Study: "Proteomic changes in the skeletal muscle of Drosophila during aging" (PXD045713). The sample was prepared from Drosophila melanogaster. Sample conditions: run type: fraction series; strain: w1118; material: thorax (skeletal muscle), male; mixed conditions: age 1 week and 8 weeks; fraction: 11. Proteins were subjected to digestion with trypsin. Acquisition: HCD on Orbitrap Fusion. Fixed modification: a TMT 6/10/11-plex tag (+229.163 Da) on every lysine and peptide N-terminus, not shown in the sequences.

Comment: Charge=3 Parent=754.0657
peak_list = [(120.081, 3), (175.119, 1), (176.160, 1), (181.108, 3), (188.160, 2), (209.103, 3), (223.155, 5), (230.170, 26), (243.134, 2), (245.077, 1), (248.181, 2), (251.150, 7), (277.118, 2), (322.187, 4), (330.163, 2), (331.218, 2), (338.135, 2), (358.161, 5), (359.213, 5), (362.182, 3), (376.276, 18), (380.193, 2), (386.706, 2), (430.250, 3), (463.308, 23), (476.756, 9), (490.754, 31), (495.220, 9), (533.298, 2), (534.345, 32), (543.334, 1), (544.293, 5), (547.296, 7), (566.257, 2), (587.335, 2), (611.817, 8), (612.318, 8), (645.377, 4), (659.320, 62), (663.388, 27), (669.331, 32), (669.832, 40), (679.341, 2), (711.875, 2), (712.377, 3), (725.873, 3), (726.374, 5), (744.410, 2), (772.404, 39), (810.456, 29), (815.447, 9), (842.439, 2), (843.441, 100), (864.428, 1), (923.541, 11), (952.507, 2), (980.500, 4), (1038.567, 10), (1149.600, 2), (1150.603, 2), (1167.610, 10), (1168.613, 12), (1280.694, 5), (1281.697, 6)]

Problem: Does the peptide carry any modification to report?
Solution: None to report.

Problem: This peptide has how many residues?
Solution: A total of 16 residues.

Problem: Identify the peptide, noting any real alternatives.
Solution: EANDLAHLEDLFEASK
Confidence: confident

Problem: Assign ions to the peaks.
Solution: y1+ (376.276) | y2+ (463.308) | y3+ (534.345) | y4+ (663.388) | y5+ (810.456) | y6+ (923.541) | y7+ (1038.567) | y8+ (1167.610) | y9+ (1280.694) | b1+ (359.213) | b2+ (430.250) | b3+ (544.293) | b4+ (659.320) | b5+ (772.404) | b6+ (843.441) | b7+ (980.500) | b7++ (490.754) | b8++ (547.296) | b9++ (611.817) | b10++ (669.331) | b11++ (725.873) | y2-H2O++ (223.155) | y4-H2O+ (645.377) | y8-H2O+ (1149.600) | a1+ (331.218) | a5+ (744.410) | a6+ (815.447) | a7+ (952.507) | int(AH-CO) (181.108) | int(AH) (209.103) | int(LE) (243.134) | int(ED) (245.077) | int(HL) (251.150) | int(FE) (277.118) | int(LAH) (322.187) | int(LED) (358.161) | int(HLE-H2O) (362.182) | int(HLE) (380.193) | int(HLED) (495.220) | imm. F (120.081) | whole tag (230.170) | b9++ isotope (612.318) | b10++ isotope (669.832) | b11++ isotope (726.374) | y8-H2O+ isotope (1150.603) | y8+ isotope (1168.613) | y9+ isotope (1281.697)

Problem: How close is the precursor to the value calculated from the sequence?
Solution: With a calculated m/z of 754.0669, the error comes to -1.6 ppm.

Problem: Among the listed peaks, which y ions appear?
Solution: y1, y2, y3, y4, y5, y6, y7, y8 and y9.